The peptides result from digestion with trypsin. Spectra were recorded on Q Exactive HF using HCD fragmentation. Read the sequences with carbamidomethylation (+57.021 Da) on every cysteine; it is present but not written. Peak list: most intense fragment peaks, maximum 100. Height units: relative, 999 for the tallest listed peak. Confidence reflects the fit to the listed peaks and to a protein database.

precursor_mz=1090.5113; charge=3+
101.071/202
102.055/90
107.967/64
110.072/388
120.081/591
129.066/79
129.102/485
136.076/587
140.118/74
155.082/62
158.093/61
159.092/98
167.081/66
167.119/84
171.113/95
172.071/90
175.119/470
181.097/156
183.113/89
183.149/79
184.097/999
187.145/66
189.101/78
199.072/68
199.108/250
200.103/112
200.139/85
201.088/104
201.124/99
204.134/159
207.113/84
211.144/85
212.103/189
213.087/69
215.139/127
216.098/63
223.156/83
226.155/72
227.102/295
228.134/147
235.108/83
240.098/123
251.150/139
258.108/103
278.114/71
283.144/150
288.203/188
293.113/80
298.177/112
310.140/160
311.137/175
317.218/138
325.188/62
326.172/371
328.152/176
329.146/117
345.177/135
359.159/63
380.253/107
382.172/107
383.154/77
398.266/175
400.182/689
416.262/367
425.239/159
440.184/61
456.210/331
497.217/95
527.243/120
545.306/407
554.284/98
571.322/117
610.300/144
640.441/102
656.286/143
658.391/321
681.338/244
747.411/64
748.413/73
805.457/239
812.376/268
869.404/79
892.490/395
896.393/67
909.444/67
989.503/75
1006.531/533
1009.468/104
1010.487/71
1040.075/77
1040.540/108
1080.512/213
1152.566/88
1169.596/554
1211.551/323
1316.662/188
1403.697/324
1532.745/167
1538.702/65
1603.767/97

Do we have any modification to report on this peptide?
Yes: succinylation on K3.

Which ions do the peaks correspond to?
mz,ion
175.119,y(1)
288.203,y(2)
416.262,y(3)
545.306,y(4)
658.391,y(5)
805.457,y(6)
892.490,y(7)
1006.531,y(8)
1169.596,y(9)
1316.662,y(10)
1403.697,y(11)
1532.745,y(12)
1603.767,y(13)
172.071,b(2)
400.182,b(3)
896.393,b(7)
1009.468,b(8)
1080.512,b(9)
1211.551,b(10)
1538.702,b(13)
869.404,b(15)^2
158.093,y(1)-NH3
989.503,y(8)-NH3
1152.566,y(9)-NH3
382.172,b(3)-H2O
383.154,b(3)-NH3
440.184,b(7)-NH3^2
171.113,int PT-CO
181.097,int PT-H2O
199.108,int PT
200.103,int QA
201.088,int AE
207.113,int SF-CO
213.087,int PD
223.156,int HL-CO
235.108,int SF
240.098,int EQ-H2O
251.150,int HL
258.108,int EQ
278.114,int YN
283.144,int FY-CO
298.177,int K(succ)P-CO
310.140,int PTE-H2O
311.137,int FY
326.172,int K(succ)P
328.152,int PTE
329.146,int EQA
359.159,int TEQ
456.210,int PTEQ
497.217,int PDFH
527.243,int PTEQA
610.300,int PDFHL
656.286,int PTEQAE
681.338,int PDFHLA
101.071,immonium Q
102.055,immonium E
110.072,immonium H
120.081,immonium F
136.076,immonium Y

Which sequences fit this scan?
GNK(succ)PDFHLAMPTEQAESFYNSFLEQLR
Estimated confidence: 0.99